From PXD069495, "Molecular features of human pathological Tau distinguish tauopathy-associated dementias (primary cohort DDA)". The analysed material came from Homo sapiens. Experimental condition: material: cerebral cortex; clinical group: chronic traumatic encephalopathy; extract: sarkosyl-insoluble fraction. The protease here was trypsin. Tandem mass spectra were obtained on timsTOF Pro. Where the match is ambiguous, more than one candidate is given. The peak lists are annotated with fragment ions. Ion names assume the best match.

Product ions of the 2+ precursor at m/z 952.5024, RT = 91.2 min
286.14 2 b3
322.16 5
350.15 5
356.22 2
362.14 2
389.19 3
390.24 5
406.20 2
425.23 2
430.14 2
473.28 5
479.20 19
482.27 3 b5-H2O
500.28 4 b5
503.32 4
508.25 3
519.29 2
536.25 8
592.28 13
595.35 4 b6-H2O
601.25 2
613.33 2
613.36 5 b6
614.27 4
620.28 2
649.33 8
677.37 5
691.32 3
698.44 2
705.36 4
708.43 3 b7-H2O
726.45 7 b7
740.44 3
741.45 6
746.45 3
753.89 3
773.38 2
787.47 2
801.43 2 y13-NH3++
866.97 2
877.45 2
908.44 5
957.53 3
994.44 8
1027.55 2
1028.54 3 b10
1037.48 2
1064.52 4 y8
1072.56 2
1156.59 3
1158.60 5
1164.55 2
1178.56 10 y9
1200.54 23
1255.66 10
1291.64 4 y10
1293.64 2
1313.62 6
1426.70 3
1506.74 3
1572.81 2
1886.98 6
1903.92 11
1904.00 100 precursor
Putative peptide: GDILTLLNSTNKDWWK, probability 90%
PTMs: none | Theoretical neutral mass: 1902.9840 Da | Backbone bonds with an ion: 6 of 15 | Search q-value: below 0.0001 | Protein match: Spectrin alpha chain, non-erythrocytic 1 (SPTAN1, Q13813) | Species: Homo sapiens | Residues whose order the peaks leave open: G1-I3, L4-T5, S9-T10, N11-K16